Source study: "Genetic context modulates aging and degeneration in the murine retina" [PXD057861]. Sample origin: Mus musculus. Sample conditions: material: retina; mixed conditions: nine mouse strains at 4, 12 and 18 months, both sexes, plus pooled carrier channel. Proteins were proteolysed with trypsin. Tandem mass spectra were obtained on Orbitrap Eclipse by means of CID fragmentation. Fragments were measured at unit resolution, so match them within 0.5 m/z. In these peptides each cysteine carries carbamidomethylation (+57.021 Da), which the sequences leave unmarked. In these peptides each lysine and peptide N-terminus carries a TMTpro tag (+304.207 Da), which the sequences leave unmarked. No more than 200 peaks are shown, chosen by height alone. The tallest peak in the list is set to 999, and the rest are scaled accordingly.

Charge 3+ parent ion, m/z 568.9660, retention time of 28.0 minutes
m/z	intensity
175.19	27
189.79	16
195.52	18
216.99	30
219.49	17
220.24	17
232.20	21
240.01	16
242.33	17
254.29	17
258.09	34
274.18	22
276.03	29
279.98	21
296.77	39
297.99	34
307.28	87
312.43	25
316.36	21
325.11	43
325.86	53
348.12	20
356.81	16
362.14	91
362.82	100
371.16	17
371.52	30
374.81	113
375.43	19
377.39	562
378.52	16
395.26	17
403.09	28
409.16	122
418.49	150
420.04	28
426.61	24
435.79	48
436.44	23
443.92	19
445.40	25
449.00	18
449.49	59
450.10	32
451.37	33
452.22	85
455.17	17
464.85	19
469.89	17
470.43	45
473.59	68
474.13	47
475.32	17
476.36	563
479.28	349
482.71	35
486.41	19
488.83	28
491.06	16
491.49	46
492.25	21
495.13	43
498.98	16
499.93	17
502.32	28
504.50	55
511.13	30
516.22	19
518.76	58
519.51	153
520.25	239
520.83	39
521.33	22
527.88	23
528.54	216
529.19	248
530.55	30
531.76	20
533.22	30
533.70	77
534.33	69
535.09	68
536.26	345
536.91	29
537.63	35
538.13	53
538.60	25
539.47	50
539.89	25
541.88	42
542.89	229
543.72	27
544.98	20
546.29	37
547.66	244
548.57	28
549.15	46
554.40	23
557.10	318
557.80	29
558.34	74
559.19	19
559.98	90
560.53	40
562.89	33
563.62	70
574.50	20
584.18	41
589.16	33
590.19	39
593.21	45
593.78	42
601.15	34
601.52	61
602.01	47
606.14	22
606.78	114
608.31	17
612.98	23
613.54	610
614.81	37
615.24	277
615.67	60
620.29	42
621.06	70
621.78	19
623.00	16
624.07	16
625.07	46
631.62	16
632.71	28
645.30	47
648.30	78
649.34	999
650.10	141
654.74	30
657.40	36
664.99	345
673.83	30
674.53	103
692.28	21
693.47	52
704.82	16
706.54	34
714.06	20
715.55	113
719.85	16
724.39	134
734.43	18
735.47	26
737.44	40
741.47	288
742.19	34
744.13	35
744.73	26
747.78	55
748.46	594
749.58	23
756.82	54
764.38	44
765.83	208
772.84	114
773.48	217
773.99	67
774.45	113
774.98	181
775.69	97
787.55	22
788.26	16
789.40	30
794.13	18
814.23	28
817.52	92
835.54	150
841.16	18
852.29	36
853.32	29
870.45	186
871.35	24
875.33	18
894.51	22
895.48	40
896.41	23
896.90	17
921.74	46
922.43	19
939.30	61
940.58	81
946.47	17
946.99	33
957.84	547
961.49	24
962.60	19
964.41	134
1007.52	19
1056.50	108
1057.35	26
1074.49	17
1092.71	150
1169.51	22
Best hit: SGAEVSEQHVTTR
Conf.: 99%
Chemical formula: C64[13C]7H118N20[15N]2O26
Theoretical neutral mass: 1703.8763 Da
Bond coverage: 9 of 12
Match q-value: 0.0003
Protein's organism: Mus musculus
Precursor neutral mass: 1703.876 Da
Explained peaks: b4 at 649.34, y5 at 613.54, b5 at 748.46, y4 at 476.36, y3 at 377.39, y8 at 957.84, y8++ at 479.28, b10++ at 664.99, y6 at 741.47, b9++ at 615.24, y9++ at 529.19, b12++ at 765.83, y7 at 870.45, b8 at 1092.71, b6++ at 418.49, b6 at 835.54, b7 at 964.41, b11++ at 715.55, y9 at 1056.50, b6-H2O at 817.52, y5++ at 307.28, y1 at 175.19, y9 isotope at 1057.35, y7 isotope at 871.35, b5 isotope at 749.58, y3 isotope at 378.52